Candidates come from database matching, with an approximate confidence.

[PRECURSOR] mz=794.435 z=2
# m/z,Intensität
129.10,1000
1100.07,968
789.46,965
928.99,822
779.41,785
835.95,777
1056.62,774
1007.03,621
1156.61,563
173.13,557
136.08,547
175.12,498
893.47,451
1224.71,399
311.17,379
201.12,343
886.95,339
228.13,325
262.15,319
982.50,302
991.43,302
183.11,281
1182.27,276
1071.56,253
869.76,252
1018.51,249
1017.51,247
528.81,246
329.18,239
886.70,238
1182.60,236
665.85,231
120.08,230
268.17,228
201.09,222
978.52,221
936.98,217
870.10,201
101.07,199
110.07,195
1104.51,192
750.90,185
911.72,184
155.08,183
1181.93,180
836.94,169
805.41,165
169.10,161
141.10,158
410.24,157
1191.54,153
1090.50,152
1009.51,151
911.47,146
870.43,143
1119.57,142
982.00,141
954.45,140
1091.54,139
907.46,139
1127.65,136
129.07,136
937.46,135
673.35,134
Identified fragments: [(120.08, "F immonium"), (136.08, "Y immonium"), (175.12, "y(1)"), (201.09, "b(2)"), (528.81, "y(10)++"), (789.46, "y(7)"), (1056.62, "y(10)"), (1127.65, "y(11)"), (1224.71, "y(12)")]
Suggested sequence: EAYPAPGIPVIFSAR
Confidence in the match: 90%
Molecular formula: C75H114N18O20 | Monoisotopic mass: 1586.8457 Da | Intensity explained: 20% | Bond coverage: 6 of 14 | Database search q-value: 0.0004 | Protein match: GTPase Der (der, B2UMV5) | Position in protein: 444-458 | Species: Akkermansia muciniphila | Order not fixed by the main ion series: E1-A2, P6-I8, P9-A14

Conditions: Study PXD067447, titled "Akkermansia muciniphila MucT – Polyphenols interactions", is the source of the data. Taxon: Akkermansia muciniphila ATCC BAA-835. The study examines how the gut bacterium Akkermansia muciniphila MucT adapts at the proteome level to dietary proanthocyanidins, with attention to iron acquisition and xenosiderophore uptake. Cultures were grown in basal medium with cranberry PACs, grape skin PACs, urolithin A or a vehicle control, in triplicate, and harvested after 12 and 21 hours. Proteolysis: trypsin. The instrument was Orbitrap Exploris 480, and the fragmentation method was HCD.